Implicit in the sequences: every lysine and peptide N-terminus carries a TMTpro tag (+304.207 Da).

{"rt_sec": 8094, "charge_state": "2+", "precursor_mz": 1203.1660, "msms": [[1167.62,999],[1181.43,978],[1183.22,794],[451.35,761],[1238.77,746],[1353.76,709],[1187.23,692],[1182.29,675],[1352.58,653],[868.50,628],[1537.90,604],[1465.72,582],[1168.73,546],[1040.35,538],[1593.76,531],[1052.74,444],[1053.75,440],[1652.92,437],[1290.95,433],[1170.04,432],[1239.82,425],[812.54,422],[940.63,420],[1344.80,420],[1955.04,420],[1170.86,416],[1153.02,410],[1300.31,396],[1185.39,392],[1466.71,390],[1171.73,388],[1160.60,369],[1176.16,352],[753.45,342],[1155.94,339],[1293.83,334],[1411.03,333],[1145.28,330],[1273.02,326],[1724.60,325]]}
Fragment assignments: b8 at 1167.62, y1 at 451.35, y8 at 1238.77, y9 at 1353.76, b10 at 1352.58, b5 at 868.50, y11 at 1537.90, b11 at 1465.72, b8 13C at 1168.73, b12 at 1593.76, y12 at 1652.92, y8 13C at 1239.82, y4 at 812.54, y5 at 940.63, b15 at 1955.04, b11 13C at 1466.71, b4 at 753.45
Candidates:
#1 LYGDDALDNALQTFIK	99%
Mods: only the fixed ones; Chemical formula: C97[13C]14H175N21[15N]4O33; Error: +1.6 ppm; Intensity explained: 48%; Cleavages seen: 8 of 15; Protein match: Exportin-7 (XPO7, Q9UIA9); Location: 855-870; Order not shown by the fragments: L1-D4, A6-L7, N9-A10, T13-I15

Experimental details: The sample comes from Homo sapiens. Sample details: strain: HEK293T; material: cultured cells; extract: AHA-labelled newly synthesized proteins, streptavidin enrichment. Protease: trypsin. MS2 spectra: CID, acquired on Orbitrap Fusion Lumos. Fragment m/z values are accurate only to about 0.5.